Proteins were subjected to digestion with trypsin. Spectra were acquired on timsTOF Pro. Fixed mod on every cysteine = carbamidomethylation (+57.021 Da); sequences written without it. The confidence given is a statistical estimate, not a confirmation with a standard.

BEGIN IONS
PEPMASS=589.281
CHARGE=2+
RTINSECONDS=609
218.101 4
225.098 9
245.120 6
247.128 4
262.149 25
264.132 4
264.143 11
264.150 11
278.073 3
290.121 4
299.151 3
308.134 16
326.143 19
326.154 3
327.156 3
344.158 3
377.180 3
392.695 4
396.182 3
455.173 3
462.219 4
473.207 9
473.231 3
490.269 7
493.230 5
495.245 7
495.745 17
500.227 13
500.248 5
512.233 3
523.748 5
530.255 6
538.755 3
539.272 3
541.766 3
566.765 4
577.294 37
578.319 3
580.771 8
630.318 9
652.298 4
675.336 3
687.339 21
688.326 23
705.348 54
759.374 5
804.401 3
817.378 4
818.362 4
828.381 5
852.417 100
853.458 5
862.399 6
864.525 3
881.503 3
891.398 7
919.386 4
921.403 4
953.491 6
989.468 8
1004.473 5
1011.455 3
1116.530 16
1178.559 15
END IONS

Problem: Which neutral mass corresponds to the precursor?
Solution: That works out to 1176.547 Da: (m/z − 1.00728) × 2.

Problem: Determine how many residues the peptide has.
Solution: Residues: 10.

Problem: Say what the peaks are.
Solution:
- y7, 852.42
- y6, 705.35
- y5, 577.29
- y2, 262.15
- y6-NH3, 688.33
- y6-H2O, 687.34
- b3, 326.14
- b3-H2O, 308.13
- internal SH, 225.10
- b4, 473.21
- y8, 989.47
- parent-NH3²⁺, 580.77
- y8²⁺, 495.25
- y4, 490.27
- y9-NH3²⁺, 530.26
- y2-NH3, 245.12
- b9-H2O²⁺, 493.23
- y3, 377.18
- y4-NH3, 473.23
- y9²⁺, 538.76

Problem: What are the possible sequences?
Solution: TSHFQSLDSR
Chance of being right: 0.99